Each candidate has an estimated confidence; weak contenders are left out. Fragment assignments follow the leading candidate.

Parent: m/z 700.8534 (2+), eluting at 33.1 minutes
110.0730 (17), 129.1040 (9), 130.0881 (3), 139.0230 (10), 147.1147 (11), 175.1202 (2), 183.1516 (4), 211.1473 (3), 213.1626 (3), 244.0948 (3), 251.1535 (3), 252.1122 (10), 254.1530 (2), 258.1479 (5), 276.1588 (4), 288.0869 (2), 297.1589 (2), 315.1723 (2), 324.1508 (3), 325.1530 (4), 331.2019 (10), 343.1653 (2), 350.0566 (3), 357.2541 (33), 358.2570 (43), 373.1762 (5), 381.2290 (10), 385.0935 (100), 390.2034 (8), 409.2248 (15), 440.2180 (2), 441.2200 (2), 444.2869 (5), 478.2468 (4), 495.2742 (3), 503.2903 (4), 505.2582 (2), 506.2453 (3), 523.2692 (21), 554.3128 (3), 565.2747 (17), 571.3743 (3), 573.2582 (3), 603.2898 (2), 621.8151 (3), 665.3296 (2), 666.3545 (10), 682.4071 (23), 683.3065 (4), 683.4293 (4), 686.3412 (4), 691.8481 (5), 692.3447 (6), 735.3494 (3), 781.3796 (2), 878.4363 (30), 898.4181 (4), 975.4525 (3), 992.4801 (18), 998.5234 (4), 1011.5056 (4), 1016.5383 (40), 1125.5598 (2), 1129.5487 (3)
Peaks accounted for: 110.0730 Imm-H, 129.1040 y1-H2O, 130.0881 y1-NH3, 147.1147 y1, 254.1530 b3-H2O, 258.1479 y2-H2O, 276.1588 y2, 373.1762 y3-NH3, 381.2290 a4, 390.2034 y3, 409.2248 b4, 495.2742 a5, 503.2903 y4, 505.2582 b5-H2O, 523.2692 b5, 565.2747 y9++, 621.8151 y10++, 665.3296 y11++, 666.3545 y5, 691.8481 precursor-H2O++, 692.3447 precursor-NH3++, 735.3494 b7, 781.3796 y6, 878.4363 y7, 898.4181 b8, 975.4525 y8-NH3, 992.4801 y8, 1011.5056 b9, 1129.5487 y9
Peptide: ASLHNPDYLNEK
Confidence: 99%
Mass error: +13.6 ppm
Share of listed intensity explained: 40%
Bond coverage: 11 of 11
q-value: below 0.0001

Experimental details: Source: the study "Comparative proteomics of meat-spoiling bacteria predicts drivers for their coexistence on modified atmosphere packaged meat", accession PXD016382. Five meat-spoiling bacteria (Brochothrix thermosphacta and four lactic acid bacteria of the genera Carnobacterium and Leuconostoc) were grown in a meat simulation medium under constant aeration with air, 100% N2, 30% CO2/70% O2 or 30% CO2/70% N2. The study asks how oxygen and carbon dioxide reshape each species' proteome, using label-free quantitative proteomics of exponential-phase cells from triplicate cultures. Sample conditions: material: bacterial cells; medium: meat simulation medium; time: exponential growth phase. Proteolysis: trypsin. Run on Q Exactive HF-X, fragmented with HCD.